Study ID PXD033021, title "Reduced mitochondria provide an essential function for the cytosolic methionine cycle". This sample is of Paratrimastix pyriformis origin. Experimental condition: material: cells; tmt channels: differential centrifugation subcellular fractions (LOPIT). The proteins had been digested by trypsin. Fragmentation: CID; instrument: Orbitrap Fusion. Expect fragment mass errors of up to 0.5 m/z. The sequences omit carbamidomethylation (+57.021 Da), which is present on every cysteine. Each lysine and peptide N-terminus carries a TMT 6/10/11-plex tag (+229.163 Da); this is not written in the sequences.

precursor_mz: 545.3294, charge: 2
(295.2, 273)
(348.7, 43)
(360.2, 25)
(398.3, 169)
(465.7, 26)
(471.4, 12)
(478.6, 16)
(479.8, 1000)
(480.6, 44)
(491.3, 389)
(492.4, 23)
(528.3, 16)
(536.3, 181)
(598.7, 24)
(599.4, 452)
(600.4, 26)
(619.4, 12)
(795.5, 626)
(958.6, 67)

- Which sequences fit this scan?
  IGAGAPVYL (99%)

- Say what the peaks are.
  y2+ 295.2, b3+ 471.4, y4+ 491.3, y4+ iso1 492.4, b4+ 528.3, precursor-H2O++ 536.3, b5+ 599.4, b5+ iso1 600.4, y6+ 619.4, b7+ 795.5, b8+ 958.6

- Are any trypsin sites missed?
  None present.

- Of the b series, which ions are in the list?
  b3, b4, b5, b7 and b8.

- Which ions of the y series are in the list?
  y2, y4 and y6.

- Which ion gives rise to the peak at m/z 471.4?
  Peak m/z 471.4 -> b3+: the first 3 residues (IGA), charge 1+.